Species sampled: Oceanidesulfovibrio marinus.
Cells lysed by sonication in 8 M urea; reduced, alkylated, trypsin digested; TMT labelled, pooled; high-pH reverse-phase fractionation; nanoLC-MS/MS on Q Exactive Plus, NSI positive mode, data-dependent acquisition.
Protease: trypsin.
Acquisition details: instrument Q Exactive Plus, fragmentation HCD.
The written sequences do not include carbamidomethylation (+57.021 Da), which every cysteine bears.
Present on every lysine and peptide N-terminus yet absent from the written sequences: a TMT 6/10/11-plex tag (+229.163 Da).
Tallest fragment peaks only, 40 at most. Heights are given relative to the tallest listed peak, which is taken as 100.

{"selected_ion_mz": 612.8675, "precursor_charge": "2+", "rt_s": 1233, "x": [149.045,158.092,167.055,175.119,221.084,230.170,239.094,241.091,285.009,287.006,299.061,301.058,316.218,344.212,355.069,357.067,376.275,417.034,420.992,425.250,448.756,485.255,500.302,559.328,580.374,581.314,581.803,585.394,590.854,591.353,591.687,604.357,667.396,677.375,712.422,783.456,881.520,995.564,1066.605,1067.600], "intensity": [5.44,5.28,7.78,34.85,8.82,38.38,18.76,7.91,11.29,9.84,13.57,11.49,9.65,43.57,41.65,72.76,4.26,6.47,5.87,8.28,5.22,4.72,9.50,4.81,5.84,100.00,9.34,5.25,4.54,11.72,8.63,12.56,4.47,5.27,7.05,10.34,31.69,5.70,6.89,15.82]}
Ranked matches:
1. NPTAVAPAVR (high)
Chemical formula: C51[13C]4H94N15[15N]O15; Calculated monoisotopic mass: 1223.7189 Da; Explained intensity: 32%; Order taken from the database: P2-V5, P7-V9
Peak labels: 344.212 b1 | 230.170 cleaved tag | 175.119 y1 | 881.520 y9 | 604.357 prec-NH3++ | 783.456 b6 | 316.218 a1 | 425.250 y4-NH3 | 712.422 b5 | 158.092 y1-NH3